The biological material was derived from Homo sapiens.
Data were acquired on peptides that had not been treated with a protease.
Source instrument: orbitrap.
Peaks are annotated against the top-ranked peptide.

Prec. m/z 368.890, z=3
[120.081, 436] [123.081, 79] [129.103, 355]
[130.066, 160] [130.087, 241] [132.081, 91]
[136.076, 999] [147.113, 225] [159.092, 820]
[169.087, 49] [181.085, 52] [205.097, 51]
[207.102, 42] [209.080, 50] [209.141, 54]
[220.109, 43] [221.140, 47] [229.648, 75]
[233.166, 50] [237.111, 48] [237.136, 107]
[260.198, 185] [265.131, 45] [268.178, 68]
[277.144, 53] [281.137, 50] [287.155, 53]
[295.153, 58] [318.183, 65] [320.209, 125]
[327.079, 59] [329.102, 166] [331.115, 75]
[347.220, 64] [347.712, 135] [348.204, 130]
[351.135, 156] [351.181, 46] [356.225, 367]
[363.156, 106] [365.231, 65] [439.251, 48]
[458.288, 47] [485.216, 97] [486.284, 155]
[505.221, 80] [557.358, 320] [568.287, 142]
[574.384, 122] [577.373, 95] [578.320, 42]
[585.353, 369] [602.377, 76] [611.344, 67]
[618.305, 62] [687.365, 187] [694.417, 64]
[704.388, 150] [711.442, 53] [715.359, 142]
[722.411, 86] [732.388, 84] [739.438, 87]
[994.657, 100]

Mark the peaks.
y1 147.113, y2 260.198, y5 577.373, y7++ 439.251, b3 365.231, b6 732.388, y1-H2O 129.103, y1-NH3 130.087, b3-H2O 347.220, b3-NH3 348.204, b5-NH3 568.287, b6-NH3 715.359, a6 704.388, int(GFI) 318.183, int(HYGF) 505.221, imm. F 120.081, imm. Y 136.076

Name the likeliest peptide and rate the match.
KVHYGFILK
How sure: 0.99
Competing matches: none

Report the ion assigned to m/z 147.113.
For m/z 147.113, the assignment is y1: the last residue (K), charge 1+.